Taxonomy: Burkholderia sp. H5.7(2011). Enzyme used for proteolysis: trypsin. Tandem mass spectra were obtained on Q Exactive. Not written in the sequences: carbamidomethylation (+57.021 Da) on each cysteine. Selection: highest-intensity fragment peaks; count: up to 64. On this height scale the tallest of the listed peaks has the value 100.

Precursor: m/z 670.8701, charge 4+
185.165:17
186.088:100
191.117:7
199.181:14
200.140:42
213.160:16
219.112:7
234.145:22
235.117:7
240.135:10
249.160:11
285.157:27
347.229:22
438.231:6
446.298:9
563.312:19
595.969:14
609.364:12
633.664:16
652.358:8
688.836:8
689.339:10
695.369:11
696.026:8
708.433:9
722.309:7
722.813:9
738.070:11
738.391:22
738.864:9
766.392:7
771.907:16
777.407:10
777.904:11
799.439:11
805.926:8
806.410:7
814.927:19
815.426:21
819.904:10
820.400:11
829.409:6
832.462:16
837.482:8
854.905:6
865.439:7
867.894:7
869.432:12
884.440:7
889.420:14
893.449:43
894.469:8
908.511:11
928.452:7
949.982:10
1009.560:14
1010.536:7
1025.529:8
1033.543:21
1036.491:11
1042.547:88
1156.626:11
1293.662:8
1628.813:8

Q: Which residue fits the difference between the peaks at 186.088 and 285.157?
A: They sit 99.069 apart, and that matches valine (V) (residue mass 99.068).

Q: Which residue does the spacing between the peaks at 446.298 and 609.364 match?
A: With a residue mass of 163.063, tyrosine (Y) matches the gap of 163.066.

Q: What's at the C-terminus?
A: Lysine, symbol K.

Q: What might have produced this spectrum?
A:
1. GQVLAKPGSITPHTHFTAEVYVLSK: very high, 99%

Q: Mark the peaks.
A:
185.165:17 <internal VL-CO>
186.088:100 <b_2>
191.117:7 <?>
199.181:14 <?>
200.140:42 <internal AK>
213.160:16 <internal VL>
219.112:7 <?>
234.145:22 <y_2>
235.117:7 <internal PH>
240.135:10 <?>
249.160:11 <?>
285.157:27 <b_3>
347.229:22 <y_3>
438.231:6 <?>
446.298:9 <y_4>
563.312:19 <?>
595.969:14 <?>
609.364:12 <y_5>
633.664:16 <?>
652.358:8 <?>
688.836:8 <?>
689.339:10 <?>
695.369:11 <y_19 3+>
696.026:8 <?>
708.433:9 <y_6>
722.309:7 <?>
722.813:9 <?>
738.070:11 <y_20 3+>
738.391:22 <?>
738.864:9 <?>
766.392:7 <?>
771.907:16 <?>
777.407:10 <?>
777.904:11 <?>
799.439:11 <y_22 3+>
805.926:8 <y_14-H2O 2+>
806.410:7 <y_14-NH3 2+>
814.927:19 <y_14 2+>
815.426:21 <y_14 2+ isotope>
819.904:10 <?>
820.400:11 <?>
829.409:6 <?>
832.462:16 <y_23 3+>
837.482:8 <?>
854.905:6 <?>
865.439:7 <?>
867.894:7 <?>
869.432:12 <?>
884.440:7 <?>
889.420:14 <?>
893.449:43 <?>
894.469:8 <?>
908.511:11 <y_8>
928.452:7 <?>
949.982:10 <?>
1009.560:14 <y_9>
1010.536:7 <?>
1025.529:8 <?>
1033.543:21 <y_19-H2O 2+>
1036.491:11 <?>
1042.547:88 <y_19 2+>
1156.626:11 <y_10>
1293.662:8 <?>
1628.813:8 <?>

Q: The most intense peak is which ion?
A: The peak at m/z 186.088 is assigned to b_2, which represents the first 2 residues (GQ), charge 1+.

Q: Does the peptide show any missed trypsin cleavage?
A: None were missed.